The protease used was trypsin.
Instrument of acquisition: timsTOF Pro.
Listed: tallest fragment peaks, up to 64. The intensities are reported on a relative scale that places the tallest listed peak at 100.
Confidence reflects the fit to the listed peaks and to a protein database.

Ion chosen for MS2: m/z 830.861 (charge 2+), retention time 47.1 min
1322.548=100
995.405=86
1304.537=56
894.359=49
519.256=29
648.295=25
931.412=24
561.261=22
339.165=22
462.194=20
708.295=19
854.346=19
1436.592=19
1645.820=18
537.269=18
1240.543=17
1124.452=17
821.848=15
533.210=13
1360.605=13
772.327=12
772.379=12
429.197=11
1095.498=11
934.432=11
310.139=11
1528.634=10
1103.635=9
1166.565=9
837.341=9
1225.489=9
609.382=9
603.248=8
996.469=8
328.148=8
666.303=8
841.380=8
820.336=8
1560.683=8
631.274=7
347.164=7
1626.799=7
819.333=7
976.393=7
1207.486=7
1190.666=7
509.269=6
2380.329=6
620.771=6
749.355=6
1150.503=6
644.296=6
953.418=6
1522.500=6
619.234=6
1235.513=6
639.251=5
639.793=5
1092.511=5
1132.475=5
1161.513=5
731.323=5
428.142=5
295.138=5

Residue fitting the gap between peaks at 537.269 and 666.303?
The residue matching the gap of 129.034 is glutamate (E), residue mass 129.043.

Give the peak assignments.
int. PTE-H2O: 310.139
int. PTE: 328.148
b3: 339.165
y3: 347.164
int. PTET: 429.197
y4: 462.194
a5: 509.269
b5-H2O: 519.256
b5: 537.269
y5: 561.261
y6-CH4SO: 644.296
b6-H2O: 648.295
b6: 666.303
y6: 708.295
y7-H2O: 819.333
precursor-H2O^2: 821.848
y7: 837.341
y8: 894.359
y9-CH4SO: 931.412
b9: 953.418
y9: 995.405
y10: 1124.452
y11-H2O: 1207.486
y11: 1225.489
y12-H2O: 1304.537
y12: 1322.548
y13: 1436.592

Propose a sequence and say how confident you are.
[Gln->pyro-Glu]-QLNPTETGEM[Oxidation]VDGDR (99%)

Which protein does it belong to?
Plasma protease C1 inhibitor (LOC106602690, A0A1S3RGH0, Salmo salar), residues 157 to 171.

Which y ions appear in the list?
y3, y4, y5, y6, y7, y8, y9, y10, y11, y12 and y13.